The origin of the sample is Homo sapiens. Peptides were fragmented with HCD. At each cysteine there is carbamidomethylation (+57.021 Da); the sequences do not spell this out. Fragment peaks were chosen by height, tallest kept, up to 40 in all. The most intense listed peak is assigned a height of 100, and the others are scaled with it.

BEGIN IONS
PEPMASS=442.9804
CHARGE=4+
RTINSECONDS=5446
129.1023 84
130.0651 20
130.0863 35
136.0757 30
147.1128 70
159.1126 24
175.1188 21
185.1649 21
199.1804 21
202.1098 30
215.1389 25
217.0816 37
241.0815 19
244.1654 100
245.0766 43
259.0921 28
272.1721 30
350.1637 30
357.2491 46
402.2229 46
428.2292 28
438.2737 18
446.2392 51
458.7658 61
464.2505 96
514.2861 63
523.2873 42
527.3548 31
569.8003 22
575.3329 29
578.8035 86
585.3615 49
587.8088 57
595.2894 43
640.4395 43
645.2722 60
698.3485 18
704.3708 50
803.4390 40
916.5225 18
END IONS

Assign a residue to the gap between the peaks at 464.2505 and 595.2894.
The gap amounts to 131.0389; the matching residue is methionine (M) at residue mass 131.0405.

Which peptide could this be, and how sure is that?
KFSTMEELVEHYKK, confident

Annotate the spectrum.
129.1023 y1-H2O | 130.0863 y1-NH3 | 136.0757 Y immonium | 147.1128 y1 | 241.0815 int. EE-H2O | 259.0921 int. EE | 402.2229 y6(2+) | 438.2737 y3 | 446.2392 b4-H2O | 458.7658 y7(2+) | 464.2505 b4 | 514.2861 y8-H2O(2+) | 523.2873 y8(2+) | 575.3329 y4 | 578.8035 y9-H2O(2+) | 587.8088 y9(2+) | 595.2894 b5 | 704.3708 y5 | 803.4390 y6 | 916.5225 y7

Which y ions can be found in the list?
y1, y3, y4, y5, y6, y7, y8 and y9.

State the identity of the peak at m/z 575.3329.
m/z 575.3329: y4, the last 4 residues (HYKK), charge 1+.

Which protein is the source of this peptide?
SH2/SH3 adapter protein NCK1 (NCK1, P16333), residues 345 to 358.

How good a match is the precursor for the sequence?
Expected m/z 442.9789; deviation +3.4 ppm.